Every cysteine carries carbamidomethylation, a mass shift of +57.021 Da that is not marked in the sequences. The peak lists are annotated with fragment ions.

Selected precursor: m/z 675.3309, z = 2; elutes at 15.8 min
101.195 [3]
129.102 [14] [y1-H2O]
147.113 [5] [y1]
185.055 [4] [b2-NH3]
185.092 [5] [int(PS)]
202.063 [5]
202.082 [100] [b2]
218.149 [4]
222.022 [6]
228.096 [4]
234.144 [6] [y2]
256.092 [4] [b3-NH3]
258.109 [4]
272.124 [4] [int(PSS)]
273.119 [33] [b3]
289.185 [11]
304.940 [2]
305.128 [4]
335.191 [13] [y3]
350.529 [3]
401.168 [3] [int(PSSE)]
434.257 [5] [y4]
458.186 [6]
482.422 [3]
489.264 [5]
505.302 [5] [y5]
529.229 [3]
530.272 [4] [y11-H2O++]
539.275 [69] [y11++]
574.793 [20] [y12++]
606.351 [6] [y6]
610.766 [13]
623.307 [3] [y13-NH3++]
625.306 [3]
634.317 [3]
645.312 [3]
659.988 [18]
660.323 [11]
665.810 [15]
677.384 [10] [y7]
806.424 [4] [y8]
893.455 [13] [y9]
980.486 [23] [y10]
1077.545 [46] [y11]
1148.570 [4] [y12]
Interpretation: SNAPSSEATAVTSK (confidence 0.99)
Elemental formula: C54H92N16O24 | Error: +0.2 ppm | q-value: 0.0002 | Protein: Pre-mRNA-processing factor 39 (PSYICH_LOCUS14912, A0A9P0D548) | Protein's organism: Psylliodes chrysocephalus | Precursor neutral mass: 1348.647 Da | Order taken from the database: S1-N2

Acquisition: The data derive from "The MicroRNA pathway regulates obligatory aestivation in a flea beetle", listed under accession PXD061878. This sample is of Psylliodes chrysocephalus origin. Recorded for this sample: material: whole body, adult females (pool of 4). The peptides result from digestion with trypsin. Which instrument and fragmentation? Q Exactive and HCD.